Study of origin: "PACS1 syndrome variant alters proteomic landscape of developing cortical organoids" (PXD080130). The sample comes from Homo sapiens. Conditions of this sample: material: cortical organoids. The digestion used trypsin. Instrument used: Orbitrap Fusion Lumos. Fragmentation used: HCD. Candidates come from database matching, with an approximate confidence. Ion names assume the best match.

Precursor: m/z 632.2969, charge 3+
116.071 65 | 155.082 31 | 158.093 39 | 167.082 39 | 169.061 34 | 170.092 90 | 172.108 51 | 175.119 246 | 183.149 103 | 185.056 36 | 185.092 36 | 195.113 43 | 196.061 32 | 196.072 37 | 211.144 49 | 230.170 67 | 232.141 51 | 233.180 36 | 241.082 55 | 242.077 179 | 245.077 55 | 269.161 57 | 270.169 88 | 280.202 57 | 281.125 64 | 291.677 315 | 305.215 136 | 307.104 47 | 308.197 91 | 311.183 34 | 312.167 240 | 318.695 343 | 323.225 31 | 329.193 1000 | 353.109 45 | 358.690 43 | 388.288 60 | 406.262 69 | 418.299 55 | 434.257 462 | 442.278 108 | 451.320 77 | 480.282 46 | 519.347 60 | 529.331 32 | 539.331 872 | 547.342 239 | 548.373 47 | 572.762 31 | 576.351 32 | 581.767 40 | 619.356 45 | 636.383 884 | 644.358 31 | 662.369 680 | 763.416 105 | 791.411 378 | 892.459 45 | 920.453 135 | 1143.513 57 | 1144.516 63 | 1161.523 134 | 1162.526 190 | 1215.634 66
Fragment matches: y1 (175.119); y2 (232.141); y3 (329.193); y4 (442.278); y5 (539.331); y5^2 (270.169); y6 (636.383); y6^2 (318.695); b1 (434.257); b2 (547.342); b3 (662.369); b4 (791.411); b5 (920.453); y1-17 (158.093); y3-18 (311.183); y3-17 (312.167); y6-17 (619.356); b2-18 (529.331); b3-18 (644.358); b8-98 (1161.523); a1 (406.262); a2 (519.347); a4 (763.416); a5 (892.459); internal PG (155.082); internal PL-28 (183.149); internal PP (195.113); internal PL (211.144); internal DE (245.077); internal PPL (308.197); tag ion (305.215); b8-98 iso1 (1162.526)
Proposed peptide: [+304.2071]-ELDEEGS[+79.9663]DPPLPGR
Conf.: very high, 99%
Mods: a TMTpro tag on the N-terminus and phosphorylation on S7
Calculated monoisotopic mass: 1893.8682 Da
Bonds covered: 11 of 13
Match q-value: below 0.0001
Protein: Protein cholesin (CHLSN, Q9BRJ6)
Protein positions: 169-182
Protein's organism: Homo sapiens
Neutral mass: 1893.869 Da